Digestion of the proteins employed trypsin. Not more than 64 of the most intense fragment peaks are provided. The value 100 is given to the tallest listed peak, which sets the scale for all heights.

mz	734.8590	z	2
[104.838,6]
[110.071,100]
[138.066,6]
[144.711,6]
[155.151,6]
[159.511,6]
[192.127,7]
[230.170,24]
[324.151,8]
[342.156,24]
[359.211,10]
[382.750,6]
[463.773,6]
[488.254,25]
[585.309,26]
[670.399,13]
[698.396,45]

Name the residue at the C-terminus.
Tryptophan, written W.

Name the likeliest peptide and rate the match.
(+229.16)-EEPIPC(+57.02)TAHW (confidence 99%)

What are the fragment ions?
imm(H): 110.071
whole tag: 230.170
y2: 342.156
b1: 359.211
b2: 488.254
b3: 585.309
a4: 670.399
b4: 698.396

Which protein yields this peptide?
Ribosyldihydronicotinamide dehydrogenase [quinone] (NQO2, P16083), residues 218 to 227.

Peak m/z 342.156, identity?
The ion y2 gives the peak at m/z 342.156; it corresponds to the last 2 residues (HW), charge 1+.

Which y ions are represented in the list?
y2.